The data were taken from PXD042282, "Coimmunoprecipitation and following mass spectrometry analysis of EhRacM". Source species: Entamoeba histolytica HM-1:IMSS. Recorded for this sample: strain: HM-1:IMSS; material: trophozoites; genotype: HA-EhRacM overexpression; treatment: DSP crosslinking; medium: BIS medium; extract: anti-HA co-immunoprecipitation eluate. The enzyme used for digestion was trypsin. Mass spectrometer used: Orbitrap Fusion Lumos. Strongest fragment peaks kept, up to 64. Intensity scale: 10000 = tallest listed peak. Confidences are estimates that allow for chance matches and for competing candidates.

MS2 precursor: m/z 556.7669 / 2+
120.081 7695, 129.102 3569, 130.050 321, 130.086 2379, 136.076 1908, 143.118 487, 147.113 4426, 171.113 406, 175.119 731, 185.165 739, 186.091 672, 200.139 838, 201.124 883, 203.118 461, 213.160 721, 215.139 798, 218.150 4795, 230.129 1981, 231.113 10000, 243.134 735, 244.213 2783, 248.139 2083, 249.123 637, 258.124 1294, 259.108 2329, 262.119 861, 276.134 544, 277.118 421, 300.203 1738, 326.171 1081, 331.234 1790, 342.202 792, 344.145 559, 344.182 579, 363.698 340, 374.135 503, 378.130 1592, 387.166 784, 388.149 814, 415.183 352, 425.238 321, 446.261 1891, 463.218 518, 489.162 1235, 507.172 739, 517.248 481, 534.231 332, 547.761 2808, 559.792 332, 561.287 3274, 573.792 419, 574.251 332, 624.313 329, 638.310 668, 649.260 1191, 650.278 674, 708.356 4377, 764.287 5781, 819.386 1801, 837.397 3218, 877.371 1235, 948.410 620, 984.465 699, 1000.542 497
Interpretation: QFEFDDIAK (confidence 99%)
Molecular formula: C51H73N11O17
Precursor mass error: +0.6 ppm
Share of listed intensity explained: 66%
Cleavages seen: 8 of 8
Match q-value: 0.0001
Taxon: Entamoeba histolytica
Precursor neutral mass: 1111.519 Da
Order not shown by the fragments: none
Annotated peaks:
120.081 7695 <immonium F>, 129.102 3569 <y1-H2O>, 130.050 321 <unknown>, 130.086 2379 <y1-NH3>, 136.076 1908 <unknown>, 143.118 487 <unknown>, 147.113 4426 <y1>, 171.113 406 <unknown>, 175.119 731 <unknown>, 185.165 739 <unknown>, 186.091 672 <unknown>, 200.139 838 <y2-H2O>, 201.124 883 <y2-NH3>, 203.118 461 <unknown>, 213.160 721 <unknown>, 215.139 798 <unknown>, 218.150 4795 <y2>, 230.129 1981 <unknown>, 231.113 10000 <unknown>, 243.134 735 <unknown>, 244.213 2783 <unknown>, 248.139 2083 <a2>, 249.123 637 <internal FE-CO>, 258.124 1294 <b2-H2O>, 259.108 2329 <b2-NH3>, 262.119 861 <unknown>, 276.134 544 <b2>, 277.118 421 <internal FE>, 300.203 1738 <unknown>, 326.171 1081 <unknown>, 331.234 1790 <y3>, 342.202 792 <unknown>, 344.145 559 <internal DDI>, 344.182 579 <unknown>, 363.698 340 <unknown>, 374.135 503 <unknown>, 378.130 1592 <internal FDD>, 387.166 784 <b3-H2O>, 388.149 814 <b3-NH3>, 415.183 352 <internal DDIA>, 425.238 321 <unknown>, 446.261 1891 <y4>, 463.218 518 <unknown>, 489.162 1235 <unknown>, 507.172 739 <internal EFDD>, 517.248 481 <unknown>, 534.231 332 <b4-H2O>, 547.761 2808 <p-H2O²⁺>, 559.792 332 <unknown>, 561.287 3274 <y5>, 573.792 419 <unknown>, 574.251 332 <unknown>, 624.313 329 <unknown>, 638.310 668 <unknown>, 649.260 1191 <b5-H2O>, 650.278 674 <unknown>, 708.356 4377 <y6>, 764.287 5781 <b6-H2O>, 819.386 1801 <y7-H2O>, 837.397 3218 <y7>, 877.371 1235 <b7-H2O>, 948.410 620 <b8-H2O>, 984.465 699 <y8>, 1000.542 497 <unknown>